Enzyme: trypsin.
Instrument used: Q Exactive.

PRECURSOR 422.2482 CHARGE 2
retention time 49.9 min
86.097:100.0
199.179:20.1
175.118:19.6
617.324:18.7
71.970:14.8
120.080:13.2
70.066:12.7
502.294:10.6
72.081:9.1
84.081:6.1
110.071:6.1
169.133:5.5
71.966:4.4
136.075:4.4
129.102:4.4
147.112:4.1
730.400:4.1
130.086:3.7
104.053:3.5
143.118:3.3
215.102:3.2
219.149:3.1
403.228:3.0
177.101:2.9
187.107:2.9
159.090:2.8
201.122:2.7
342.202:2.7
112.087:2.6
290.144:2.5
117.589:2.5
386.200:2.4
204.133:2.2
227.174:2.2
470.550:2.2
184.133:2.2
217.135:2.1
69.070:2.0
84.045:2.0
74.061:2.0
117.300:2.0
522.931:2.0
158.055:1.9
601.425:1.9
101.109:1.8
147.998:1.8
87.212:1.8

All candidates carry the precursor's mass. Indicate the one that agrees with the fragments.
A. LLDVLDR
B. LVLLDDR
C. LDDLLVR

A; LLDVLDR. The b and y ions that match come to 8 for A, 3 for B and 2 for C.

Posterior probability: 99%
Labelled peaks:
mz,ion
72.081,imm(V)
86.097,imm(L/I)
112.087,imm(R-17)
175.118,y1
187.107,internal-DV-28
199.179,a2
215.102,internal-DV
227.174,b2
290.144,y2
342.202,b3
386.200,y3-17
403.228,y3
502.294,y4
617.324,y5
730.400,y6